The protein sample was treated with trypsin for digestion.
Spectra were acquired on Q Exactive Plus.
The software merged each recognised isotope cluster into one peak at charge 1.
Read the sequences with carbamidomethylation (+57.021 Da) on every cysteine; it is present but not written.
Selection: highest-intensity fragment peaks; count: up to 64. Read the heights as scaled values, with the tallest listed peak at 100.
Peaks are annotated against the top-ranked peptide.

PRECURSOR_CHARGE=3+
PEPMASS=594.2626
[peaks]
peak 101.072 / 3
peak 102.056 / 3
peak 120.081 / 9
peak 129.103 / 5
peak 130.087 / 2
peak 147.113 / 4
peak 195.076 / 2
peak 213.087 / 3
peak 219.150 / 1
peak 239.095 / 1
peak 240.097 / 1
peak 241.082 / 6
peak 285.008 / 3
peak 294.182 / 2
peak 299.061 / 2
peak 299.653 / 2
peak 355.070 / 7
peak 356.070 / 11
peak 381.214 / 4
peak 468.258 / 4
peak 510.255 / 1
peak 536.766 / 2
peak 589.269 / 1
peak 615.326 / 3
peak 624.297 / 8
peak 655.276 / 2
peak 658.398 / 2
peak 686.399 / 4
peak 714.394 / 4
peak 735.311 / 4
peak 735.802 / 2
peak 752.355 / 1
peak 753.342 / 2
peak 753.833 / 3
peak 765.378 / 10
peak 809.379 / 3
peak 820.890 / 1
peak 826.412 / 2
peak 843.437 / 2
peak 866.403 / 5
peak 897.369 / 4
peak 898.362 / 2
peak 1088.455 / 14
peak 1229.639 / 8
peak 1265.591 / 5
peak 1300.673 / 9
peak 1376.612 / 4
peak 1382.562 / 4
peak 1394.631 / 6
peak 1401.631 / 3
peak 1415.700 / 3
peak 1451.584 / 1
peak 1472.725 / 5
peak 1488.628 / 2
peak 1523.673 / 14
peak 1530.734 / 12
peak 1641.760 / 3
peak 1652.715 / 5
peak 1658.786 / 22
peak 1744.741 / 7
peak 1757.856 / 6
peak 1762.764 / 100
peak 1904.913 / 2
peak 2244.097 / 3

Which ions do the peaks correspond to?
y13 = 1523.673; immonium F = 120.081; y5 = 624.297; b2-NH3 = 241.082; y12 = 1394.631; y14 = 1652.715; y11 = 1265.591; y1-H2O = 129.103; y8 = 866.403; b7-H2O = 897.369; y1 = 147.113; y12-H2O = 1376.612; b12-H2O = 1382.562; y3 = 381.214; immonium E = 102.056; a1 = 101.072; y13-NH3²⁺ = 753.833; y7 = 809.379; y13-H2O²⁺ = 753.342; y2 = 294.182; y1-NH3 = 130.087; b7-NH3 = 898.362; b2-H2O = 240.097; y4 = 510.255; y6 = 752.355

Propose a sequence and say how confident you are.
QEEERQDGGQNESFK 99%